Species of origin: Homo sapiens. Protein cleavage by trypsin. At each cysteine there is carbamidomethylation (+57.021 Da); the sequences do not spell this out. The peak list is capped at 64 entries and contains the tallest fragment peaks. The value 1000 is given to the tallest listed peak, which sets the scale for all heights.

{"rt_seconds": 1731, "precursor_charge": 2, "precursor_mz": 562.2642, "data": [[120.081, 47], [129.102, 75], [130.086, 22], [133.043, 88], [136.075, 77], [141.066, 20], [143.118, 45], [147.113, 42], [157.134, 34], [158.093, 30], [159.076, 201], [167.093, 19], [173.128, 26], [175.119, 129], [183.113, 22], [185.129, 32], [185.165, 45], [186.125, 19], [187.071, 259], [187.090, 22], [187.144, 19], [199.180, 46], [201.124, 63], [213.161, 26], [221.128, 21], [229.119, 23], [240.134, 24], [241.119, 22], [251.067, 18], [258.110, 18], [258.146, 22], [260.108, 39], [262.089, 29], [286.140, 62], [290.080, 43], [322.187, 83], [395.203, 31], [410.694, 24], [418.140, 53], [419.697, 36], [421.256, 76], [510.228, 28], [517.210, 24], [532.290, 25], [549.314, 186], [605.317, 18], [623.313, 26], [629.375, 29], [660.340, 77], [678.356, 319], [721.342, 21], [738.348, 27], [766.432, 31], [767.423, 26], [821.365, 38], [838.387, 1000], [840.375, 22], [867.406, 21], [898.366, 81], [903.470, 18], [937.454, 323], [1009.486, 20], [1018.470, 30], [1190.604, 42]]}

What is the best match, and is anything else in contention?
DAVCEQVFR (0.99)

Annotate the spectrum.
y1 (175.119); y2 (322.187); y3 (421.256); y4 (549.314); y5 (678.356); y6 (838.387); y6 2+ (419.697); y7 (937.454); b2 (187.071); b3 (286.140); y1-NH3 (158.093); y4-NH3 (532.290); y5-H2O (660.340); y6-NH3 (821.365); y6-H2O 2+ (410.694); a2 (159.076); a3 (258.146); internal EQ (258.110); internal VC (260.108); internal CE (290.080); internal CEQ (418.140); internal VCEQ (517.210); immonium F (120.081); immonium C(cam) (133.043)

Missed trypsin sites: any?
None were missed.